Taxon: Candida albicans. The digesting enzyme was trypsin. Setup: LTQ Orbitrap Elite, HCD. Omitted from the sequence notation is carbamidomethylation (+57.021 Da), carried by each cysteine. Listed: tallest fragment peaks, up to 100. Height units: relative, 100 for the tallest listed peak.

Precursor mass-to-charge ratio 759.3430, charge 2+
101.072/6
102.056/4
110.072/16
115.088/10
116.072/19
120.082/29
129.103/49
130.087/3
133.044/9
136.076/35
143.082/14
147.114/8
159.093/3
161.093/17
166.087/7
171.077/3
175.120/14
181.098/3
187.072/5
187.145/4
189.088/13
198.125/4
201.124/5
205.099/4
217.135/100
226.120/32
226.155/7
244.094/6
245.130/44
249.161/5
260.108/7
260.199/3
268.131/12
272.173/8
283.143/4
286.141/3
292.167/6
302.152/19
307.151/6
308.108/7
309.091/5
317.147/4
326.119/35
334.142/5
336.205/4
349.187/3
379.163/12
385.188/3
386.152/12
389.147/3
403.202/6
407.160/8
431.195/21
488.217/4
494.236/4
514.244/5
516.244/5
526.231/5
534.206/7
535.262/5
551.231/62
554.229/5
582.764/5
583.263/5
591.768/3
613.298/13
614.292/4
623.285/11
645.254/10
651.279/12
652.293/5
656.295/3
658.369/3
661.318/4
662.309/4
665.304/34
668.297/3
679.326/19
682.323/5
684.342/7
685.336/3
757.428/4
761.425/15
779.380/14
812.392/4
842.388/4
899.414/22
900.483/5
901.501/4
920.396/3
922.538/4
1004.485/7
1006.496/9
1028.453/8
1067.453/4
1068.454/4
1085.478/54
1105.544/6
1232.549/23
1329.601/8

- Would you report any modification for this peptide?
  No modifications to list.

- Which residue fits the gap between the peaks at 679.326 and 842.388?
  The residue matching the gap of 163.062 is tyrosine (Y), residue mass 163.063.

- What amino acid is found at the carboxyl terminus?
  That is phenylalanine (F).

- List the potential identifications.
  STPFGEGYKPQCF, 0.99

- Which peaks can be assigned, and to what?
  101.07	imm. Q
102.06	imm. E
120.08	imm. F
133.04	imm. C(cam)
136.08	imm. Y
161.09	a2
166.09	y1
171.08	b2-H2O
189.09	b2
244.09	internal GEG
268.13	b3-H2O
286.14	b3
302.15	internal PFG
308.11	y2-H2O
326.12	y2
334.14	internal FGE
349.19	internal GYK
386.15	internal PQC
403.20	internal TPFG
407.16	internal GEGY
431.20	internal PFGE
488.22	internal PFGEG
514.24	internal KPQC
534.21	y4-NH3
551.23	y4
651.28	internal PFGEGY
656.30	y11-H2O(2+)
665.30	y11(2+)
668.30	b12-NH3(2+)
679.33	y5
842.39	y6
899.41	y7
1028.45	y8
1068.45	y9-NH3
1085.48	y9
1232.55	y10
1329.60	y11

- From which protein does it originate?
  Elongation factor Tu (TUF1, Q5ABC3), residues 347 to 359.

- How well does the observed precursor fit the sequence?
  We calculate m/z 759.3401, so the error is +3.8 ppm.